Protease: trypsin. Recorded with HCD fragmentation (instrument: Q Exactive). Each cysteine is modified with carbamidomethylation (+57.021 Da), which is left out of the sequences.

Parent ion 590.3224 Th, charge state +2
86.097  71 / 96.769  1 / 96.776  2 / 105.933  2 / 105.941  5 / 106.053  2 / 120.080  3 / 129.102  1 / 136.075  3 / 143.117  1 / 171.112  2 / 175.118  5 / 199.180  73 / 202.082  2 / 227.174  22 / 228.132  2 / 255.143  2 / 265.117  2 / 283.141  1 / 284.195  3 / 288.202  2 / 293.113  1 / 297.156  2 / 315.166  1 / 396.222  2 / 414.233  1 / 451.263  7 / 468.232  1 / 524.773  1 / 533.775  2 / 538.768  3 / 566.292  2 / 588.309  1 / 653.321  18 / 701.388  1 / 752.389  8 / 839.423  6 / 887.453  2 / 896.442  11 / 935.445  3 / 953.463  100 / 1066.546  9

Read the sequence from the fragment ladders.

In neutral form, the 2+ precursor at m/z 590.3224 has a mass of 1178.630 Da.

Stepping through the y ions from the C-terminus, beginning from water plus a proton (19.018):
y1 175.118: +156.100 = R
y2 288.202: +113.084 = L/I
y3 451.263: +163.061 = Y
y4 566.292: +115.029 = D
y5 653.321: +87.029 = S
y6 752.389: +99.068 = V
y7 839.423: +87.034 = S
y8 896.442: +57.019 = G
y9 953.463: +57.021 = G
y10 1066.546: +113.083 = L/I
MH+ minus the last y ion: 113.09 = L/I

b series, N-terminal end first, starting from the mass of a proton (1.007):
b2 227.174: +226.167 = a mass that would fit L/I + L/I
b3 284.195: +57.021 = G

Match: LLGGSVSDYIR, calculated mass 1178.630 Da. The ladders do not distinguish L from I.

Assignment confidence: near certain
Fragment assignments: y1 at 175.118, y2 at 288.202, y3 at 451.263, y4 at 566.292, y5 at 653.321, y6 at 752.389, y7 at 839.423, y8 at 896.442, y9 at 953.463, y10 at 1066.546, y10^2 at 533.775, b2 at 227.174, b3 at 284.195, y9-H2O at 935.445, y9-H2O^2 at 468.232, y10-H2O^2 at 524.773, a2 at 199.180, int. LG-CO at 143.117, int. LG at 171.112, int. GGS at 202.082, int. LGG at 228.132, int. LGGS at 315.166, imm. L/I at 86.097, imm. Y at 136.075